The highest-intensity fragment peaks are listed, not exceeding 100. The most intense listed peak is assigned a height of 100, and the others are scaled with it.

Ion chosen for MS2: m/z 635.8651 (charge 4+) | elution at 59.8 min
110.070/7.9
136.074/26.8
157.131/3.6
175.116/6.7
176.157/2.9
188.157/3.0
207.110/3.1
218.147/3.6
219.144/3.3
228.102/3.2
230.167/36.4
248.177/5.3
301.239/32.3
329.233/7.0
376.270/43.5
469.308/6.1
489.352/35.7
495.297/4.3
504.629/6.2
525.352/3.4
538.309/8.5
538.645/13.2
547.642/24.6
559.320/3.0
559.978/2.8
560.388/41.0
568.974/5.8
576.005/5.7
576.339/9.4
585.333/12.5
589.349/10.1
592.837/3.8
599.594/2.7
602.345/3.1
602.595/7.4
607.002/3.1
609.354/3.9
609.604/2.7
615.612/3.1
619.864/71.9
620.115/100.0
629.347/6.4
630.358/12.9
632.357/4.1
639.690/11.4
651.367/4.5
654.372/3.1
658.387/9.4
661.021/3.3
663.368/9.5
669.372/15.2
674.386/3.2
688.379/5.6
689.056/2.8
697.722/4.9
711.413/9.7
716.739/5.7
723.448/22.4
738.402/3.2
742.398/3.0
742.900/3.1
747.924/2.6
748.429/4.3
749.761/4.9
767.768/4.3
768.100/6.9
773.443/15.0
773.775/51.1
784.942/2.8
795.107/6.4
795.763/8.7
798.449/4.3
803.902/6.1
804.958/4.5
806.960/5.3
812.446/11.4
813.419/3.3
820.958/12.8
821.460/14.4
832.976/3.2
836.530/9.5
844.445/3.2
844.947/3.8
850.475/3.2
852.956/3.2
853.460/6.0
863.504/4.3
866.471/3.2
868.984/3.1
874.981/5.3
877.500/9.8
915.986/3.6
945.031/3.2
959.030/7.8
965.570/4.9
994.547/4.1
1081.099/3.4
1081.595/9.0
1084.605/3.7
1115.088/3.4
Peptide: [TMT6plex]-VM[Oxidation]LADRK[TMT6plex]GTEELYAIK[TMT6plex] (0.99)
PTMs: a TMT 6/10/11-plex tag on the N-terminus, oxidation on M2, a TMT 6/10/11-plex tag on K7 and a TMT 6/10/11-plex tag on K16 | Chemical formula: C105[13C]12H197N24[15N]3O32S | Calculated mass: 2539.4652 Da | Mass error: -13.3 ppm | Explained intensity: 49% | Backbone bonds with an ion: 9 of 15 | Species: Mus musculus | Residues whose order the peaks leave open: A4-E10
Matched peaks: imm Y = 136.074 | whole tag = 230.167 | a_1 = 301.239 | b_1 = 329.233 | y_1 = 376.270 | y_2 = 489.352 | b_3-CH4SO = 525.352 | y_3 = 560.388 | b_11+++ = 568.974 | b_3 = 589.349 | parent-CH4SO++++ = 619.864 | parent-CH4SO++++ iso1 = 620.115 | y_13+++ = 651.367 | b_13+++ = 661.021 | y_14+++ = 689.056 | b_5-CH4SO = 711.413 | y_4 = 723.448 | y_5 = 836.530 | b_11-NH3++ = 844.445 | b_11-NH3++ iso1 = 844.947 | b_11++ = 852.956 | b_11++ iso1 = 853.460 | y_6 = 965.570

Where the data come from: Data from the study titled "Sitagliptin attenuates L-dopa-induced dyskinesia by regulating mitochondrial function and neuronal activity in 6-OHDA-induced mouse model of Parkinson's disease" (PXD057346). Species of origin: Mus musculus. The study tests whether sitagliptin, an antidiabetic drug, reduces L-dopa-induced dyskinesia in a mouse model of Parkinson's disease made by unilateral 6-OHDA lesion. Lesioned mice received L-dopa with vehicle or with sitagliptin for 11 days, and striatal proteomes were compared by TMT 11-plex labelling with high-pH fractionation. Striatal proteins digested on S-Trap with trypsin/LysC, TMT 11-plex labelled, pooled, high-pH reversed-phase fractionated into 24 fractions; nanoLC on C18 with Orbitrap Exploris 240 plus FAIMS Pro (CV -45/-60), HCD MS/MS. Experimental condition: run type: fraction series; material: striatum; mixed conditions: vehicle + L-dopa and sitagliptin + L-dopa; fraction: fraction 11. Digested with trypsin. MS2 spectra: HCD, acquired on Orbitrap Exploris 240.